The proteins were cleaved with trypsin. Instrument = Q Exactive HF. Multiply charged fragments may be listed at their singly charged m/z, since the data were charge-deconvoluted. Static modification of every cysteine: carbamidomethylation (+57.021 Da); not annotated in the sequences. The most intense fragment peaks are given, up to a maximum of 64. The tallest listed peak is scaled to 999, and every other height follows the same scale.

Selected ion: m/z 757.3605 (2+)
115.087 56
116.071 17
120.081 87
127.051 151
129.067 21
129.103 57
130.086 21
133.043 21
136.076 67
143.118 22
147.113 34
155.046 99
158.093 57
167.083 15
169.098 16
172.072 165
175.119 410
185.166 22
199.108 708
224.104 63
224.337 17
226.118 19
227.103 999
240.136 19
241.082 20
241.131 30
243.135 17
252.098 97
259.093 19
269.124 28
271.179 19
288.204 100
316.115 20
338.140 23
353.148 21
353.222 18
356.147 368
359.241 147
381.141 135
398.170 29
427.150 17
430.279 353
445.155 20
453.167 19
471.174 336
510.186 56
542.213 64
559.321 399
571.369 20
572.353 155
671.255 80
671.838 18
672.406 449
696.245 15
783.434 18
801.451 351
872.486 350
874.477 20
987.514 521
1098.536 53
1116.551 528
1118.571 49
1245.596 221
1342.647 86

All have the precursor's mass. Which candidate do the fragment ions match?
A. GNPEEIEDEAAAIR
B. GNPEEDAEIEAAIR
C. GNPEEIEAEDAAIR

Option B. Series b and y, matched ions: 12 for A, 16 for B and 12 for C.

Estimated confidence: confident, 99%
Assigned peaks: b2-17 = 155.05, y1-17 = 158.09, b2 = 172.07, y1 = 175.12, int. PE-28 = 199.11, int. PE = 227.10, int. EE-18 = 241.08, a3 = 241.13, int. EI = 243.14, b3-17 = 252.10, int. EE = 259.09, b3 = 269.12, y2-17 = 271.18, y2 = 288.20, int. EDA = 316.12, int. PEE = 356.15, y3 = 359.24, b4-17 = 381.14, b4 = 398.17, y4 = 430.28, int. EEDA = 445.16, int. PEED = 471.17, b5-17 = 510.19, int. PEEDA = 542.21, y5 = 559.32, int. PEEDAE = 671.26, y12^2 = 671.84, y6 = 672.41, b7-17 = 696.25, y7-18 = 783.43, y7 = 801.45, y8 = 872.49, y9 = 987.51, y10-18 = 1098.54, y10 = 1116.55, y11 = 1245.60, y12 = 1342.65